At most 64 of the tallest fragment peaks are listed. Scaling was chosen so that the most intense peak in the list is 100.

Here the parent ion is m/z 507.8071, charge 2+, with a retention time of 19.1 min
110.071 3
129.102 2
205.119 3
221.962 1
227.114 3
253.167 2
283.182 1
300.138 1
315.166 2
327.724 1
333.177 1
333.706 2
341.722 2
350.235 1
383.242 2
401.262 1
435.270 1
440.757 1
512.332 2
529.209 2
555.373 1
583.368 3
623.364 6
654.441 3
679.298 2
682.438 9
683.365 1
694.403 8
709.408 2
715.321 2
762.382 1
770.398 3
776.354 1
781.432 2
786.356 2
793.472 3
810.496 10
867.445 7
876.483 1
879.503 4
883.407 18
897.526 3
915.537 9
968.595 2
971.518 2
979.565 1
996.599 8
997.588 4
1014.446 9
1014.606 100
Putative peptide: LRNKAVQSV (prob. 99%)
Mods: none | Molecular formula: C43H79N15O13 | Calculated mass: 1013.5982 Da | Backbone bonds with an ion: 5 of 8 | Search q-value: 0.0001 | Measured neutral mass: 1013.600 Da | Order not fixed by the main ion series: L1-K4
Peaks accounted for:
205.119 → y2
333.177 → y3
512.332 → b4
583.368 → b5
682.438 → b6
341.722 → b6^2
810.496 → b7
897.526 → b8
315.166 → y3-18
253.167 → b2-17
283.182 → b5-18^2
793.472 → b7-17
440.757 → b8-17^2
555.373 → a5
654.441 → a6
1014.606 → parent
Likely interfering peptide: MPANMDKHA [z=2] - y2 227.114, b3 300.138, y6 715.321, y7 786.356, y8 883.407

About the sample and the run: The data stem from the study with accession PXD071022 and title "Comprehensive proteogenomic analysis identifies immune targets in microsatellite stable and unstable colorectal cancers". Sample from Homo sapiens. Sample details: material: primary tumor tissue (colon); clinical group: colorectal adenocarcinoma; extract: HLA class I peptides (W6/32 immunoprecipitation). Which protease was used? None; the peptides were measured undigested. Acquisition was done on Orbitrap Ascend.